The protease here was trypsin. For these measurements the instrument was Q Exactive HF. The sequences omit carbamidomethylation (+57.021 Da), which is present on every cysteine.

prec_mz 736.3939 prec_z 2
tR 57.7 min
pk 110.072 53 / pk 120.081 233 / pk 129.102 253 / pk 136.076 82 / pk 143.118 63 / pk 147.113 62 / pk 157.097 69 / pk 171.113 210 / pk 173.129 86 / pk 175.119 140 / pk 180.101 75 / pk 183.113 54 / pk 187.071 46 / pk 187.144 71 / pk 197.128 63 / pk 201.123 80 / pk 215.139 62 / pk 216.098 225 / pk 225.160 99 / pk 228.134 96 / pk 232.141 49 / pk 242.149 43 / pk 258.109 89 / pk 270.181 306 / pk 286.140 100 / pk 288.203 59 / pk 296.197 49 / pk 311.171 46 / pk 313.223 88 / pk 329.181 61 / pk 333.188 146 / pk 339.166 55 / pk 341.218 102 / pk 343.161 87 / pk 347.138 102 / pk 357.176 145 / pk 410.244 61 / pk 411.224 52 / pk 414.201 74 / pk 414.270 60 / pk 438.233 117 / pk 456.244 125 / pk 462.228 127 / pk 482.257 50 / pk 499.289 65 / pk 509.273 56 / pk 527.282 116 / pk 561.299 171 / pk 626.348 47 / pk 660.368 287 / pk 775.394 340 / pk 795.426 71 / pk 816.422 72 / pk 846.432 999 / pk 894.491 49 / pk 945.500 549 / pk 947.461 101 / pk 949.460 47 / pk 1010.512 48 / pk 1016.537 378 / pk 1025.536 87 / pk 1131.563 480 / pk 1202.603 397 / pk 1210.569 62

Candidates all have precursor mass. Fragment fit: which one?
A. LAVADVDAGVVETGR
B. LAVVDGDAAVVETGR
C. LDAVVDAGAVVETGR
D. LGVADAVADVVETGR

D

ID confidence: 99%
Annotation: {"129.102": "int GV-CO", "143.118": "a2", "157.097": "int GV", "171.113": "b2", "175.119": "y1", "187.071": "int AD", "228.134": "int GVA", "232.141": "y2", "242.149": "int AVA", "258.109": "int ADA", "270.181": "b3", "286.140": "int VAD", "313.223": "a4", "333.188": "y3", "341.218": "b4", "343.161": "int GVAD", "357.176": "int VADA", "438.233": "b5-H2O", "456.244": "b5", "462.228": "y4", "499.289": "a6", "509.273": "b6-H2O", "527.282": "b6", "561.299": "y5", "626.348": "b7", "660.368": "y6", "775.394": "y7", "846.432": "y8", "945.500": "y9", "1016.537": "y10", "1131.563": "y11", "1202.603": "y12"}
Probably co-isolated: TNMVMVFGEITTK [z=2] - y1 147.113, b2 216.098, b3 347.138, y7 795.426, y8 894.491, y9 1025.536